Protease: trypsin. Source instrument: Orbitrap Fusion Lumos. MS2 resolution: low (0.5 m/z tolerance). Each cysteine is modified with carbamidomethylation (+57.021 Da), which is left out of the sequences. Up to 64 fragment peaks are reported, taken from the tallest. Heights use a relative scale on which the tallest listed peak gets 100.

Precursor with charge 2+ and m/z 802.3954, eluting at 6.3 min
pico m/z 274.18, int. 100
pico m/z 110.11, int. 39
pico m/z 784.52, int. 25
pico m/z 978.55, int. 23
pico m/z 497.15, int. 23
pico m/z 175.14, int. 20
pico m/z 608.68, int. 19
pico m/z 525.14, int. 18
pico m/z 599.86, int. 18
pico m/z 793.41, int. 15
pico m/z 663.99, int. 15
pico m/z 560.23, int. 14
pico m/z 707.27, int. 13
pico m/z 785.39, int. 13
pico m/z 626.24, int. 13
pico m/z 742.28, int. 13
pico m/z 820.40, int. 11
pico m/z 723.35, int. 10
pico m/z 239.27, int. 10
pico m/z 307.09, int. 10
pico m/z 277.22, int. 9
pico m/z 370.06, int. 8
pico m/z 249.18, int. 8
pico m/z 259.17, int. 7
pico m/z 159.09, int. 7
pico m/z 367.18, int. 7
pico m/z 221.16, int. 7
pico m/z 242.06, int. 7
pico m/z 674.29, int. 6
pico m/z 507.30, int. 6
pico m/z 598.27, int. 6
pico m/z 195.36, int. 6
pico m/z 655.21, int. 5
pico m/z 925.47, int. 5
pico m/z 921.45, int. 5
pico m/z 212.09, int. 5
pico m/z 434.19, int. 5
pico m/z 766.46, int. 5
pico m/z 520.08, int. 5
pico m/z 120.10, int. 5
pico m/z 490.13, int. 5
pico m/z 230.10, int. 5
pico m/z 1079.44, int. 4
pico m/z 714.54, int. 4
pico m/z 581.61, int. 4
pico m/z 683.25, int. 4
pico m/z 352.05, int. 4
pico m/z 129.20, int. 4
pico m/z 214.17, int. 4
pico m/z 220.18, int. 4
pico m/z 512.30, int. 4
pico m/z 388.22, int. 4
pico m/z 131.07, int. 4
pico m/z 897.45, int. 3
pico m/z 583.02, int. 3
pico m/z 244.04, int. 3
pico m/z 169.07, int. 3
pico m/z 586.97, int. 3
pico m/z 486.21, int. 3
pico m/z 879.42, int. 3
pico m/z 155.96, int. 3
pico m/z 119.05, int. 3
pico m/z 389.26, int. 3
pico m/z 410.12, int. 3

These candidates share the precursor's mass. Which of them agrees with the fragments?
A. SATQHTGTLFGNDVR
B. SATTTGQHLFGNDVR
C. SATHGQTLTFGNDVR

Selected: A, SATQHTGTLFGNDVR.

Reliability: high, 99%
Labelled peaks:
- 274.18: y2
- 110.11: immonium H
- 978.55: y9
- 497.15: a5
- 175.14: y1
- 608.68: y11^2 or b12^2
- 525.14: b5
- 793.41: precursor-H2O^2
- 663.99: y12-H2O^2
- 560.23: y5
- 707.27: y6
- 626.24: b6
- 820.40: y7
- 723.35: y13^2
- 370.06: b4-H2O
- 159.09: b2
- 242.06: b3-H2O
- 507.30: b5-H2O
- 598.27: a6
- 921.45: y8
- 766.46: b8-H2O
- 120.10: immonium F
- 1079.44: y10
- 683.25: b7
- 388.22: b4
- 131.07: a2
- 897.45: b9
- 486.21: y4-NH3
- 879.42: b9-H2O